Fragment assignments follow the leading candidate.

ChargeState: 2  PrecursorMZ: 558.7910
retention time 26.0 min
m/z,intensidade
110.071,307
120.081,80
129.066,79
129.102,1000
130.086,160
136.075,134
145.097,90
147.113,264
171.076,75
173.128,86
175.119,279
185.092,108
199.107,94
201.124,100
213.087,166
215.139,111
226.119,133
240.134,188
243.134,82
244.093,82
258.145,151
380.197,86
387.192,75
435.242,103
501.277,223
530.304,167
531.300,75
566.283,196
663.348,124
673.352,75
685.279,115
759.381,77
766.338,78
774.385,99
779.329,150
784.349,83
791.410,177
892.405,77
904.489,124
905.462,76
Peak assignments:
147.11: y1
435.24: y3
663.35: y5
791.41: y6
904.49: y7
501.28: y8^2+
213.09: b2
129.10: y1-H2O
130.09: y1-NH3
531.30: y4-NH3
774.39: y6-NH3
185.09: a2
Best hit: DPLQDIC(+57.02)KK - confident
Modifications: carbamidomethylation on C7
Chemical formula: C47H81N13O16S
Calculated monoisotopic mass: 1115.5645 Da
Backbone bonds with an ion: 6 of 8
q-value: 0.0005
Source protein: Glucose 1,6-bisphosphate synthase (Pgm2l1, Q8CAA7)
Neutral mass: 1115.567 Da
Residues the ladder does not order: D5-I6, C7-K8

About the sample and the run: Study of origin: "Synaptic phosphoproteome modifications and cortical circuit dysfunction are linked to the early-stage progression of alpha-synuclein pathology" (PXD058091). Taxonomy: Mus musculus. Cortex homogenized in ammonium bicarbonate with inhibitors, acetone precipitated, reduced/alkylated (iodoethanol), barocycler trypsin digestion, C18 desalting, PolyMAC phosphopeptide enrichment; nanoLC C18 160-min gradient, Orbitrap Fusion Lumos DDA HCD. Conditions of this sample: strain: C57; material: sensorimotor cortex homogenate; treatment: alpha-synuclein preformed fibrils; time: 3 months post-injection; extract: phosphopeptide enrichment (PolyMAC). Digestion: trypsin. Which instrument and fragmentation? Orbitrap Fusion Lumos and HCD.